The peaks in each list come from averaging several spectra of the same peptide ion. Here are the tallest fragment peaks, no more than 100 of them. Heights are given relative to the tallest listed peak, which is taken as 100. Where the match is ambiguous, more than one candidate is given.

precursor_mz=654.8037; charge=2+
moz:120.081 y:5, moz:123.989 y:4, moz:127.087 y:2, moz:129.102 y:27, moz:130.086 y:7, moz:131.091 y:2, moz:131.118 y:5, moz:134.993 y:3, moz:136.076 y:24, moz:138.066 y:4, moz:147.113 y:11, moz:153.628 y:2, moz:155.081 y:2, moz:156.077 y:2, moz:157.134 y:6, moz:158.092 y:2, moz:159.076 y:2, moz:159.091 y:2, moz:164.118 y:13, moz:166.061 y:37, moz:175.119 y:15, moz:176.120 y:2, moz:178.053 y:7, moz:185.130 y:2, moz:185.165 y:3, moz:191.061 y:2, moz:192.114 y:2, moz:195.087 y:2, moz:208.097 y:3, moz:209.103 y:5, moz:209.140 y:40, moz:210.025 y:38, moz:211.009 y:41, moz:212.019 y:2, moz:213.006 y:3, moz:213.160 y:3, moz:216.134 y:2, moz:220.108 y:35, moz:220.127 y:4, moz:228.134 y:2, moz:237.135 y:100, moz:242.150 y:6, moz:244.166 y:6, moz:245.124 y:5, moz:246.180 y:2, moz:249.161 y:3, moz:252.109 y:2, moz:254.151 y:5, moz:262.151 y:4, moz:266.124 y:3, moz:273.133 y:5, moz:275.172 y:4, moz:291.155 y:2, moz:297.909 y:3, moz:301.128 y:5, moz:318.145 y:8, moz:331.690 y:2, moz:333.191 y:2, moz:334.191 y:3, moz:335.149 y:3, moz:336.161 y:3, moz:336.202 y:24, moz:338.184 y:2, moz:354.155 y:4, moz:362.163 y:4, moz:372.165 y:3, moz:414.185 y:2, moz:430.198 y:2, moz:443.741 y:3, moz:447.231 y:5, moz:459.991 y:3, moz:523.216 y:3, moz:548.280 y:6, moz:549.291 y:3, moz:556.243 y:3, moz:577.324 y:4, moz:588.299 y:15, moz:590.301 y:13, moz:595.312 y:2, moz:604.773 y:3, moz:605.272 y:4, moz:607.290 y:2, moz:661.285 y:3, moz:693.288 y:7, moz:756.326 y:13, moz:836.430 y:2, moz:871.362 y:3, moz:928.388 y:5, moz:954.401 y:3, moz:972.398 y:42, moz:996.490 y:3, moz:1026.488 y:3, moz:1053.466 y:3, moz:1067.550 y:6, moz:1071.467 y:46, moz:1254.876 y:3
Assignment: VHVTD[+45.9877]YTNASR 99%
Monoisotopic mass: 1307.5928 Da
Share of listed intensity explained: 30%
Source protein: Glycerol kinase (glpK, P0A6F3)
Ion assignments: 136.076 imm Y, 158.092 y1-NH3, 175.119 y1, 176.120 y1 isotope, 209.140 a2, 237.135 b2, 245.124 y2-NH3, 262.151 y2, 333.191 y3, 336.202 b3, 338.184 internal HVT, 372.165 b6-H2O++, 447.231 y4, 548.280 y5, 549.291 y5 isotope, 605.272 y10++

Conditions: Organism: Escherichia coli. Which fragmentation method? HCD.